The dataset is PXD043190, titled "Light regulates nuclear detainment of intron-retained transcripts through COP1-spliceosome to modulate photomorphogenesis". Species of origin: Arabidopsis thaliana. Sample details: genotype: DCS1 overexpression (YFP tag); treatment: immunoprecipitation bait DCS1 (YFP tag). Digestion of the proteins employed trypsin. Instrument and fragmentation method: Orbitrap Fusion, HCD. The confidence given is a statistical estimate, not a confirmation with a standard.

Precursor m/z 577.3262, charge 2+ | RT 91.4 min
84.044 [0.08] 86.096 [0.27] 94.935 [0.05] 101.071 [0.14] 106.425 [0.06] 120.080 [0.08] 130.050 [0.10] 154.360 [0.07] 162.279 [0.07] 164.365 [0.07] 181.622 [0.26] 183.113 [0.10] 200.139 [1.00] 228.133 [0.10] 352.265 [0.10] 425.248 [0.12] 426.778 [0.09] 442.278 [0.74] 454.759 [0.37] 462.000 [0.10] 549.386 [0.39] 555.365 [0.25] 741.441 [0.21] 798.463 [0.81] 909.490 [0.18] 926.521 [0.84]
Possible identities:
1. NIQGWLPGLR (99%)
PTMs: none | Share of listed intensity explained: 71% | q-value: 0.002 | Neutral mass: 1152.638 Da | Cleavage: one end was not made by the enzyme
Peak annotations:
84.044,immonium Q-NH3
86.096,immonium L/I
101.071,immonium Q
200.139,a2+
228.133,b2+
425.248,y4-NH3+
442.278,y4+
555.365,y5+
741.441,y6+
798.463,y7+
909.490,y8-NH3+
926.521,y8+